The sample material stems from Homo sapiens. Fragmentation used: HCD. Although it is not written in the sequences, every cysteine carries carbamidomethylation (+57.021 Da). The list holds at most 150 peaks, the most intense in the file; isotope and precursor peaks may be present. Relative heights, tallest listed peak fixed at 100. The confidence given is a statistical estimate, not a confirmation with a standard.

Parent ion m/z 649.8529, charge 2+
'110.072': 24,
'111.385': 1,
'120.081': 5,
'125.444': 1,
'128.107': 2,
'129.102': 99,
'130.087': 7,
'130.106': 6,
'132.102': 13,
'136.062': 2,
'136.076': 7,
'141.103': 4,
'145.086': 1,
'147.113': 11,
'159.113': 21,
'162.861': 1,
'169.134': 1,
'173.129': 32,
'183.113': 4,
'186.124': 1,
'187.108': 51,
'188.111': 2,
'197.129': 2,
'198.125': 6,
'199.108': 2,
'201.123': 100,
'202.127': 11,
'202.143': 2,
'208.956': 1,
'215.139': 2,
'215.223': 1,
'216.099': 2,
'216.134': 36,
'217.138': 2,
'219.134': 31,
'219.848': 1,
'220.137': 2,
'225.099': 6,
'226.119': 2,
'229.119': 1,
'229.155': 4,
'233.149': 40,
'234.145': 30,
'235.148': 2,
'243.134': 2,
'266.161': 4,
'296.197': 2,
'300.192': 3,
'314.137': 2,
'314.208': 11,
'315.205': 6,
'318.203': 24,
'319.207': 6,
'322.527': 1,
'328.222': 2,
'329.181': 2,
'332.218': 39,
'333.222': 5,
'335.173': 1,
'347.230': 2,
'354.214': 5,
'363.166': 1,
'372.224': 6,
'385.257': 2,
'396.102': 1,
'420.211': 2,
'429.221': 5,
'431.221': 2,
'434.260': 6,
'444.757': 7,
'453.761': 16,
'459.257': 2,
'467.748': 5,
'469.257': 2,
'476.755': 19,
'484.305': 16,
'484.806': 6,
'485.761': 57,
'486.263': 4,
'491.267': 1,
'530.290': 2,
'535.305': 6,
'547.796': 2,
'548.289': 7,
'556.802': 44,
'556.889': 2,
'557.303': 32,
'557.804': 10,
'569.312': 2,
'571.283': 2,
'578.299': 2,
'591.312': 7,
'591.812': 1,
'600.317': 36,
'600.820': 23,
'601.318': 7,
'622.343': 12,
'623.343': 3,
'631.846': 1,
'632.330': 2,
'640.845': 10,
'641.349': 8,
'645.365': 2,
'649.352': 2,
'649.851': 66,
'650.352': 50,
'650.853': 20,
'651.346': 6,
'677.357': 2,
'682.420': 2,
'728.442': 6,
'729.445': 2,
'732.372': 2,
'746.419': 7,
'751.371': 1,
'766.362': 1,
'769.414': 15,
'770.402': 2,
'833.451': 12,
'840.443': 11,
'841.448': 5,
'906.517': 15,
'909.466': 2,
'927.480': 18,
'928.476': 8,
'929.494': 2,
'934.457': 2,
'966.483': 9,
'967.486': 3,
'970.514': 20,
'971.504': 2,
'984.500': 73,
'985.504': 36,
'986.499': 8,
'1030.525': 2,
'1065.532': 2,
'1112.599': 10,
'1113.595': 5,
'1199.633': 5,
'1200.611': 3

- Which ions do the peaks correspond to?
  147.113  y1
234.145  y2
347.230  y3
434.260  y4
535.305  y5
622.343  y6
769.414  y7
840.443  y8
927.480  y9
984.500  y10
1112.599  y11
556.802  y11++
1199.633  y12
600.317  y12++
187.108  b2
315.205  b3
372.224  b4
459.257  b5
530.290  b6
677.357  b7
129.102  y1-H2O
130.087  y1-NH3
216.134  y2-H2O
909.466  y9-H2O
966.483  y10-H2O
547.796  y11-H2O++
548.289  y11-NH3++
591.312  y12-H2O++
354.214  b4-H2O
934.457  b10-H2O
159.113  a2
640.845  precursor-H2O++
649.851  precursor++
216.099  internal-GSA
363.166  internal-GSAF
120.081  immonium F
130.106  y1-H2O M+1
188.111  b2 M+1
217.138  y2-H2O M+1
235.148  y2 M+1
557.303  y11++ M+1
557.804  y11++ M+2
591.812  y12-H2O++ M+1
600.820  y12++ M+1
601.318  y12++ M+2
623.343  y6 M+1
641.349  precursor-H2O++ M+1
650.352  precursor++ M+1
650.853  precursor++ M+2
841.448  y8 M+1
928.476  y9 M+1
967.486  y10-H2O M+1
985.504  y10 M+1
986.499  y10 M+2
1113.595  y11 M+1

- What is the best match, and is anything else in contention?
  1. VSKGSAFSTSISK [0.99]

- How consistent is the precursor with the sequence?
  Calculated m/z: 649.8512; error: +2.7 ppm.

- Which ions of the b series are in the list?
  b2, b3, b4, b5, b6 and b7.

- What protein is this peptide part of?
  Phenylalanine--tRNA ligase alpha subunit (FARSA, Q9Y285), residues 175 to 187.